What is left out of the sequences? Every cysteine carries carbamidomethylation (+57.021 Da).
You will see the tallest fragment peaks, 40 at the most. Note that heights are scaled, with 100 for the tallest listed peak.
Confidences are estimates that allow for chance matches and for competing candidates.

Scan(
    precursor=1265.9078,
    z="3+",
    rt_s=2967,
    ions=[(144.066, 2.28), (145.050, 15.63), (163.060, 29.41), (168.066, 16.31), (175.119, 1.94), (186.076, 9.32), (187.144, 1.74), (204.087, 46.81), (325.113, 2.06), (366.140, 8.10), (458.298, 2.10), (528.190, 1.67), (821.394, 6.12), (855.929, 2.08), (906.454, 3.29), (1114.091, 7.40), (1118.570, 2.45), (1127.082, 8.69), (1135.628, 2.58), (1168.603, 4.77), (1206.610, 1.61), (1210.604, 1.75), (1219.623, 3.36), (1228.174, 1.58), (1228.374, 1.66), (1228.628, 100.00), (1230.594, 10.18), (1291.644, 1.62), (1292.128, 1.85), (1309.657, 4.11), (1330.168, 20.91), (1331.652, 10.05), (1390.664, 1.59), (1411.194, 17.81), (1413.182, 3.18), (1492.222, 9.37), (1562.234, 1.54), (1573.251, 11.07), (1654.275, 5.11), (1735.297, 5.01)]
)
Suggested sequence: TLN[Glycan:HexNAc2Hex7]LTSLSIAFGVDEETMRR with an M+2 precursor
Posterior probability: 90%
Molecular formula: C154H257N29O78S; Calculated monoisotopic mass: 3792.6756 Da; Matched intensity: 69%; Backbone bonds with an ion: 4 of 19
Labelled peaks: 144.07 HexNAc fragment oxonium, 168.07 HexNAc-2H2O oxonium, 175.12 y1, 186.08 HexNAc-H2O oxonium, 187.14 a2, 204.09 HexNAc oxonium, 366.14 HexHexNAc oxonium, 528.19 Hex2HexNAc oxonium, 821.39 y6, 855.93 y15++, 906.45 y16++, 1127.08 Y0++, 1228.63 Y1++, 1330.17 Y2++, 1411.19 Y3++, 1492.22 Y4++, 1573.25 Y5++

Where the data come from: The sample is from Arabidopsis thaliana. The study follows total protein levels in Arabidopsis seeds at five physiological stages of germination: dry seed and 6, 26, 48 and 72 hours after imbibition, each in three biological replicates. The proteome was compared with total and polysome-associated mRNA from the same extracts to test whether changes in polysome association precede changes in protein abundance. Sample details: strain: Columbia-0; material: germinating seeds; genotype: wild type; extract: total protein, chloroform/methanol precipitation, tryptic digest. Protein digestion was performed with trypsin. Precursors were fragmented using HCD; instrument: Q Exactive HF.